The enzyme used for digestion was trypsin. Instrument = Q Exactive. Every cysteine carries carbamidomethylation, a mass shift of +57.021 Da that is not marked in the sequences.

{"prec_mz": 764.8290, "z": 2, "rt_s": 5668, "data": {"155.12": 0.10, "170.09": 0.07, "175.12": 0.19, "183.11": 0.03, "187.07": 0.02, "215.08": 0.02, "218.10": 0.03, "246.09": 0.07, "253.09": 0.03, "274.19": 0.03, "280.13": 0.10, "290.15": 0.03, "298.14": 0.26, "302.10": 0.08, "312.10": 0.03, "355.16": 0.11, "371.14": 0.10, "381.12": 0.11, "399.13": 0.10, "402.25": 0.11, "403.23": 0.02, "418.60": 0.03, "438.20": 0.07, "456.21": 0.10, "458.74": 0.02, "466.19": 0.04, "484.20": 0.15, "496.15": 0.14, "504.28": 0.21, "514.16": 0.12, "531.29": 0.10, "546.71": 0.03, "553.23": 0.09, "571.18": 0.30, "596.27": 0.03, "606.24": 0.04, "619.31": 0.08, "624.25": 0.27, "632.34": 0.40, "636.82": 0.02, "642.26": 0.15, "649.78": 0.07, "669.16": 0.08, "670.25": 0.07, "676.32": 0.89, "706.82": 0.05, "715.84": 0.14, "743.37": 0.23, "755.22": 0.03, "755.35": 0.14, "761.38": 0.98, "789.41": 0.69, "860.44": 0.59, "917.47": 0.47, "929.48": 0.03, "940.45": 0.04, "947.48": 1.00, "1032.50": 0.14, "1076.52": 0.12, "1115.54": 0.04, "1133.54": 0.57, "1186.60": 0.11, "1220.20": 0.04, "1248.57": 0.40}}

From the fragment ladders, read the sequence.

The 2+ precursor ion, m/z 764.8290, has neutral mass 1527.643 Da.

Stepping through the y ions from the C-terminus, beginning from water plus a proton (19.018):
y1 175.12: +156.10 = R
y2 290.15: +115.03 = D
y3 403.23: +113.08 = L/I
y4 504.28: +101.05 = T
y5 619.31: +115.03 = D
y6 676.32: +57.01 = G
y7 789.41: +113.09 = L/I
y8 860.44: +71.03 = A
y9 947.48: +87.04 = S
y10 1076.52: +129.04 = E
y11 1133.54: +57.02 = G
y12 1248.57: +115.03 = D
Subtract the last y ion from the whole peptide (MH+): 280.08 = a stretch of undetermined residues

What the steps support is {280.08}DGESALGDTLDR; they leave the rest open. I and L are not distinguished.

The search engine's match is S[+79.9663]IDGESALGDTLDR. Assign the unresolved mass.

S[+79.9663]I accounts for the 280.08 gap (calc. 280.082).
Total: 1527.645 Da calculated, 1527.643 Da from the precursor.

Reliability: 0.99
Matched peaks:
* 175.12 = y1
* 290.15 = y2
* 403.23 = y3
* 504.28 = y4
* 619.31 = y5
* 676.32 = y6
* 789.41 = y7
* 860.44 = y8
* 947.48 = y9
* 1076.52 = y10
* 1133.54 = y11
* 1248.57 = y12
* 929.48 = y9-18
* 1115.54 = y11-18
* 183.11 = b2-98
* 298.14 = b3-98
* 355.16 = b4-98
* 484.20 = b5-98
* 755.35 = b8-98
* 253.09 = a2
* 715.84 = precursor-98^2
* 187.07 = internal GE
* 302.10 = internal DGE